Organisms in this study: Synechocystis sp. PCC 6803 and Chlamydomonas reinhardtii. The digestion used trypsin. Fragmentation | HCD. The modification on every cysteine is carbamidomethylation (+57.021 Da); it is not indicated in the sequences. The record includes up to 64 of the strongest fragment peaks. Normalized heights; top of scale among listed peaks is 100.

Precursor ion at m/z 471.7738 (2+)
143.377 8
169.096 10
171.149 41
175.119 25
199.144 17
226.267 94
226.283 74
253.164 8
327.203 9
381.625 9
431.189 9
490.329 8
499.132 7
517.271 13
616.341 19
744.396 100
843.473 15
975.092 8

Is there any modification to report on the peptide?
No, there is none to report.

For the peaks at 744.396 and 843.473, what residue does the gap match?
Between the peaks lies a gap of 99.077, matching valine (V), for which the residue mass is 99.068.

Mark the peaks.
y1+ = 175.119, y4+ = 517.271, y5+ = 616.341, y7+ = 744.396, y8+ = 843.473, b2+ = 199.144, b4+ = 327.203, a2+ = 171.149

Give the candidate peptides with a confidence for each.
VVGAVVQDR
Probability correct: 99%

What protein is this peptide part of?
glycerol-3-phosphate dehydrogenase (CHLRE_13g577450v5, A0A2K3D061, Chlamydomonas reinhardtii), residues 309 to 317.